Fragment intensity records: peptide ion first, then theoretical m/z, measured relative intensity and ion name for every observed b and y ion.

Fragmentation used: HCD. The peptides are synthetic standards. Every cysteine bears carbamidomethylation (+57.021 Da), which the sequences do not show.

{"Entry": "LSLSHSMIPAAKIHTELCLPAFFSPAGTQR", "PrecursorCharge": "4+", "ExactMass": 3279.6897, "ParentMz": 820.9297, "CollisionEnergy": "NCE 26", "mz": [1209.637, 1178.595, 1136.103, 1081.542, 1052.058, 1037.545, 1010.505, 995.516, 993.514, 966.508, 915.501, 869.455, 863.437, 858.959, 806.761, 757.738, 748.725, 734.059, 716.369, 701.708, 664.013, 646.343, 629.337, 589.801, 538.298, 532.284, 461.247, 435.231, 358.688, 315.172, 201.123, 175.119], "ab": [13, 25, 16, 9, 50, 9, 36, 26, 7, 6, 13, 29, 46, 7, 10, 16, 9, 9, 69, 17, 15, 6, 100, 31, 5, 13, 9, 6, 15, 41, 11, 10], "annotation": ["b22(2+)", "y11", "b21(2+)", "y10", "b19(2+)", "b10", "y9", "b18(2+)", "b28(3+)", "b9", "b17(2+)", "b8", "y8", "b16(2+)", "b22(3+)", "b21(3+)", "y20(3+)", "b20(3+)", "y7", "b19(3+)", "b18(3+)", "y12(2+)", "y6", "y11(2+)", "b5", "y5", "y4", "b8(2+)", "y7(2+)", "y6(2+)", "b2", "y1"]}

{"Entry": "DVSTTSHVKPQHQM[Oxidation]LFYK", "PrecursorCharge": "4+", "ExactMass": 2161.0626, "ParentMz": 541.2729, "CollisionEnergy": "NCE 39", "mz": [1207.593, 982.482, 880.451, 845.423, 829.927, 786.411, 717.882, 717.364, 668.348, 659.331, 649.996, 620.986, 604.300, 587.303, 570.329, 553.621, 524.610, 491.744, 457.245, 310.176, 215.103, 147.113], "ab": [9, 9, 6, 9, 9, 10, 8, 9, 14, 5, 18, 5, 14, 13, 8, 11, 11, 8, 17, 63, 51, 100], "annotation": ["y9", "y7", "y14(2+)", "y6", "y13(2+)", "y12(2+)", "y11(2+)", "y5", "y10(2+)", "b12(2+)", "y16(3+)", "y15(3+)", "y9(2+)", "y14(3+)", "y4", "y13(3+)", "y12(3+)", "y7(2+)", "y3", "y2", "b2", "y1"]}

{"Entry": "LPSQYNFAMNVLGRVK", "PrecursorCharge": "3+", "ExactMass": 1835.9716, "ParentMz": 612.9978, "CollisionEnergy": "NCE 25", "mz": [1265.598, 1166.530, 1052.487, 987.577, 921.446, 916.540, 862.451, 850.409, 845.940, 813.925, 796.406, 785.499, 770.409, 706.379, 703.341, 671.456, 624.848, 589.298, 572.388, 567.826, 494.292, 459.304, 458.773, 426.235, 393.253, 336.232, 298.176, 286.698, 211.144, 147.113], "ab": [2, 15, 11, 2, 29, 11, 60, 16, 6, 100, 4, 23, 18, 28, 9, 15, 8, 2, 75, 1, 1, 31, 11, 4, 11, 3, 2, 6, 18, 3], "annotation": ["b11", "b10", "b9", "y9", "b8", "y8", "y15(2+)", "b7", "b15(2+)", "y14(2+)", "b14(2+)", "y7", "y13(2+)", "y12(2+)", "b6", "y6", "y11(2+)", "b5", "y5", "y10(2+)", "y9(2+)", "y4", "y8(2+)", "b4", "y7(2+)", "y6(2+)", "b3", "y5(2+)", "b2", "y1"]}

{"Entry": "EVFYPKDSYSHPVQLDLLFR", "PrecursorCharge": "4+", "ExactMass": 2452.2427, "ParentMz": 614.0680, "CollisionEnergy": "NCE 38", "mz": [1237.705, 1100.646, 1003.594, 909.481, 904.525, 845.433, 787.920, 776.466, 775.370, 663.382, 639.007, 550.827, 548.355, 435.271, 376.187, 322.187, 229.118, 175.119], "ab": [5, 58, 7, 6, 32, 17, 5, 35, 6, 62, 5, 5, 81, 73, 5, 67, 41, 100], "annotation": ["y10", "y9", "y8", "y15(2+)", "y7", "y14(2+)", "y13(2+)", "y6", "b13(2+)", "y5", "y16(3+)", "y9(2+)", "y4", "y3", "b3", "y2", "b2", "y1"]}

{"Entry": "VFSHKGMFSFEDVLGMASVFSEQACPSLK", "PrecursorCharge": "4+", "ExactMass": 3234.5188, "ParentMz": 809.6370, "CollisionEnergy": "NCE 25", "mz": [1265.620, 1168.561, 1166.551, 1035.495, 1021.492, 1019.483, 985.961, 942.445, 932.451, 906.926, 841.406, 812.895, 803.408, 787.392, 756.353, 706.819, 675.349, 656.352, 649.305, 604.312, 583.779, 561.273, 510.245, 444.282, 402.208, 338.178, 260.197, 247.144, 147.113], "ab": [11, 16, 55, 27, 23, 67, 28, 35, 38, 33, 68, 40, 65, 19, 40, 27, 67, 8, 9, 69, 19, 19, 6, 100, 6, 6, 3, 12, 25], "annotation": ["y11", "b10", "y10", "b19(2+)", "b9", "y9", "b18(2+)", "b17(2+)", "y8", "b16(2+)", "b15(2+)", "b14(2+)", "y7", "b7", "b13(2+)", "b12(2+)", "y6", "b6", "b11(2+)", "y5", "y10(2+)", "b15(3+)", "y9(2+)", "y4", "y7(2+)", "y6(2+)", "y2", "b2", "y1"]}

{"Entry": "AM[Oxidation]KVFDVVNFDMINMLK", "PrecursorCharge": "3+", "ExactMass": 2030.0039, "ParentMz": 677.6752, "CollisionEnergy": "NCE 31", "mz": [1224.612, 1125.543, 1020.518, 1011.500, 906.475, 864.432, 807.407, 749.405, 708.339, 641.810, 618.364, 593.312, 584.297, 510.763, 505.280, 453.741, 446.243, 404.207, 391.237, 375.206, 354.673, 347.175, 260.197, 219.080, 147.113], "ab": [4, 63, 13, 50, 20, 88, 100, 59, 51, 4, 39, 14, 4, 8, 50, 4, 20, 24, 15, 4, 15, 9, 18, 15, 19], "annotation": ["y10", "y9", "b9", "y8", "b8", "y7", "b7", "y6", "b6", "b11(2+)", "y5", "b5", "b10(2+)", "b9(2+)", "y4", "b8(2+)", "b4", "b7(2+)", "y3", "y6(2+)", "b6(2+)", "b3", "y2", "b2", "y1"]}

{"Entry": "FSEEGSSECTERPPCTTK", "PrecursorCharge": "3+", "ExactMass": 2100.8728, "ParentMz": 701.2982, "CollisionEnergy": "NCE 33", "mz": [1609.694, 1552.673, 1465.641, 1378.609, 1249.566, 1089.536, 988.488, 978.391, 977.909, 934.393, 869.872, 859.445, 805.351, 797.328, 776.840, 733.324, 703.344, 689.808, 625.287, 606.292, 545.271, 509.239, 494.748, 493.193, 364.150, 349.208, 248.160, 235.108, 147.113], "ab": [3, 1, 5, 5, 12, 9, 5, 38, 41, 43, 57, 14, 100, 3, 28, 39, 43, 14, 19, 6, 5, 3, 1, 4, 6, 10, 16, 34, 17], "annotation": ["y14", "y13", "y12", "y11", "y10", "y9", "y8", "b17(2+)", "y17(2+)", "y16(2+)", "y15(2+)", "y7", "y14(2+)", "b14(2+)", "y13(2+)", "y12(2+)", "y6", "y11(2+)", "y10(2+)", "y5", "y9(2+)", "y4", "y8(2+)", "b4", "b3", "y3", "y2", "b2", "y1"]}

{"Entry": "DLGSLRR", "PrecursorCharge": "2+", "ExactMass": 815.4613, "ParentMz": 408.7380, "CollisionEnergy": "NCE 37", "mz": [701.442, 642.357, 588.358, 531.336, 444.304, 373.172, 351.224, 331.220, 294.682, 286.140, 266.172, 229.118, 175.119], "ab": [1, 3, 23, 4, 2, 2, 100, 2, 17, 4, 5, 15, 61], "annotation": ["y6", "b6", "y5", "y4", "y3", "b4", "y6(2+)", "y2", "y5(2+)", "b3", "y4(2+)", "b2", "y1"]}

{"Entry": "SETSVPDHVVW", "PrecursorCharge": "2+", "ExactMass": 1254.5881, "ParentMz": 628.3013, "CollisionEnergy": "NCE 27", "mz": [1051.505, 1039.521, 952.437, 938.473, 853.369, 851.441, 752.373, 655.320, 601.283, 540.293, 526.256, 504.230, 476.722, 427.188, 426.224, 405.162, 376.690, 318.130, 304.166, 217.082, 205.097], "ab": [38, 33, 14, 17, 4, 14, 100, 2, 1, 4, 1, 6, 3, 1, 2, 7, 2, 17, 10, 53, 37], "annotation": ["b10", "y9", "b9", "y8", "b8", "y7", "y6", "y5", "b6", "y4", "b10(2+)", "b5", "b9(2+)", "b8(2+)", "y7(2+)", "b4", "y6(2+)", "b3", "y2", "b2", "y1"]}

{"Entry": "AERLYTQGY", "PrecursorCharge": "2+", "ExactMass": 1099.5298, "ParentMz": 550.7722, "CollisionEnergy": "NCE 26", "mz": [1029.500, 919.463, 862.442, 744.356, 734.383, 633.336, 631.272, 470.272, 468.209, 460.235, 431.725, 367.695, 367.161, 357.188, 317.171, 239.103, 201.087, 182.081], "ab": [1, 55, 100, 1, 40, 54, 2, 11, 8, 30, 6, 3, 8, 8, 1, 81, 11, 72], "annotation": ["y8", "b8", "b7", "y6", "b6", "b5", "y5", "b4", "y4", "b8(2+)", "b7(2+)", "b6(2+)", "y3", "b3", "b5(2+)", "y2", "b2", "y1"]}

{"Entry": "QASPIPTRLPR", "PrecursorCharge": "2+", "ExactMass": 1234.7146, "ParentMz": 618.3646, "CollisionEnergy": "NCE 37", "mz": [1107.663, 1061.610, 1036.626, 949.594, 739.457, 554.335, 531.309, 518.817, 475.301, 385.256, 384.188, 370.232, 287.135, 272.172, 200.103, 175.119], "ab": [8, 13, 15, 32, 63, 29, 5, 62, 68, 16, 7, 29, 48, 37, 76, 100], "annotation": ["y10", "b10", "y9", "y8", "y6", "y10(2+)", "b10(2+)", "y9(2+)", "y8(2+)", "y3", "b4", "y6(2+)", "b3", "y2", "b2", "y1"]}

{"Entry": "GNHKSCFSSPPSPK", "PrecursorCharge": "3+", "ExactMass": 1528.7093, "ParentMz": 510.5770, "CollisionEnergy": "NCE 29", "mz": [1093.498, 1005.421, 918.389, 846.436, 831.357, 699.367, 684.288, 679.830, 643.783, 612.335, 611.300, 600.267, 551.740, 525.303, 524.258, 503.214, 459.698, 437.226, 428.250, 416.182, 342.648, 331.198, 309.131, 306.671, 263.155, 262.632, 244.166, 172.072, 147.113], "ab": [3, 7, 2, 13, 4, 57, 6, 37, 17, 48, 19, 3, 7, 100, 5, 25, 23, 3, 20, 35, 9, 6, 8, 8, 32, 2, 39, 9, 7], "annotation": ["y10", "b9", "b8", "y8", "b7", "y7", "b6", "y12(2+)", "b12(2+)", "y6", "y11(2+)", "b11(2+)", "b10(2+)", "y5", "b5", "b9(2+)", "b8(2+)", "b4", "y4", "b7(2+)", "b6(2+)", "y3", "b3", "y6(2+)", "y5(2+)", "b5(2+)", "y2", "b2", "y1"]}